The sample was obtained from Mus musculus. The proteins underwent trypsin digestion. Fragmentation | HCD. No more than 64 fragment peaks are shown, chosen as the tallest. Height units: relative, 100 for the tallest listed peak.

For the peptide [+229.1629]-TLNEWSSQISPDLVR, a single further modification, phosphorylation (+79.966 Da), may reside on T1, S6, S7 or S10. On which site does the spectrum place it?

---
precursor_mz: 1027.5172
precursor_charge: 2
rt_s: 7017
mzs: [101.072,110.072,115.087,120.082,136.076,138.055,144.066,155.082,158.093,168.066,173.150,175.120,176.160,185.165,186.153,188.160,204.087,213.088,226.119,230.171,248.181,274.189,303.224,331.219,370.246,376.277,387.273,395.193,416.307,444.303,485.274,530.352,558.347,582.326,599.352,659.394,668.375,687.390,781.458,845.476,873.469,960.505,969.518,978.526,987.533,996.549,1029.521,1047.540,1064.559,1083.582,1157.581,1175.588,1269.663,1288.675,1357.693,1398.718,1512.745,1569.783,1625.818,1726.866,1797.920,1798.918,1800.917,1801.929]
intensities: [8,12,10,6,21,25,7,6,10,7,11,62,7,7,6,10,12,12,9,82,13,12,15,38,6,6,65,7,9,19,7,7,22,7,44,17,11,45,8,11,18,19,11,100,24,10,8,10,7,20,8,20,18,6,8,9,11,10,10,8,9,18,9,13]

Localized to S10: [+229.1629]-TLNEWSSQIS[+79.9663]PDLVR. Ion evidence (b7 at 1047.540, b8 at 1175.588 and b9 at 1288.675) fits S10, not S7. Modification at S10 explains b6 at 960.505, b7 at 1047.540 and b8 at 1175.588; modification at S6 does not. S10 fits b1 at 331.219, b3 at 558.347 and b4 at 687.390; the alternative, T1, fails to.

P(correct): 0.99
Ions assigned:
ion	m/z
y1	175.120
y2	274.189
y3	387.273
y5	599.352
b1	331.219
b2	444.303
b3	558.347
b4	687.390
b5	873.469
b6	960.505
b7	1047.540
b8	1175.588
b9	1288.675
y1-NH3	158.093
y3-NH3	370.246
y4-NH3	485.274
y5-NH3	582.326
y6-H3PO4	668.375
y7-H3PO4	781.458
y9-H3PO4	996.549
y10-H3PO4	1083.582
y11-H3PO4	1269.663
y12-H3PO4	1398.718
y13-H3PO4	1512.745
b7-H2O	1029.521
b8-H2O	1157.581
b10-H3PO4	1357.693
b12-H3PO4	1569.783
a1	303.224
a2	416.307
a3	530.352
a4	659.394
a5	845.476
prec-H3PO4++	978.526
PD internal	213.088
imm. Q	101.072
cleaved tag	230.171